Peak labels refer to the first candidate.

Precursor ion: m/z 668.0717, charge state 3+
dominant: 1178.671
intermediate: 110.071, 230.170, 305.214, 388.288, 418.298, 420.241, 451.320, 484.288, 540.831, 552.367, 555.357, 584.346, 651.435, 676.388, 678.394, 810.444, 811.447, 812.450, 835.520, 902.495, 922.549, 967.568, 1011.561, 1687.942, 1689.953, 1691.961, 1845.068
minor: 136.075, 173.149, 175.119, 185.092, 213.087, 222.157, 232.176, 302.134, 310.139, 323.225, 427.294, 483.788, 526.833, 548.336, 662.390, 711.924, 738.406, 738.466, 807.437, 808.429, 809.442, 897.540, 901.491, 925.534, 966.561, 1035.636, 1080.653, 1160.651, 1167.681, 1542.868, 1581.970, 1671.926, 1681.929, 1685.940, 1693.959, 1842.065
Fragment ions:
451.320 → y1
552.367 → y2
651.435 → y3
738.466 → y4
835.520 → y5
922.549 → y6
1035.636 → y7
420.241 → b1
967.568 → b3
484.288 → b3 2+
1080.653 → b4
540.831 → b4 2+
1167.681 → b5
584.346 → b5 2+
676.388 → b7 2+
662.390 → precursor-NH3 3+
305.214 → whole tag
Rank 1: (tmtpro)-DK(tmtpro)DISPSVTK(tmtpro)
Assignment confidence: 0.99
Modified residues: a TMTpro tag on the N-terminus, a TMTpro tag on K2 and a TMTpro tag on K10
Molecular formula: C70[13C]21H155N15[15N]6O27
Calculated mass: 2001.1928 Da
Backbone bonds with an ion: 8 of 9
Residues the ladder does not order: K2-D3

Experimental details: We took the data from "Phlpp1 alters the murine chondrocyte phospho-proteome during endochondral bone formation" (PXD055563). The sample analysed here came from Mus musculus. Sample details: material: chondrocytes; extract: total protein (unenriched); fraction: 07. Enzyme used for proteolysis: trypsin. The spectra were recorded on Orbitrap Fusion Lumos.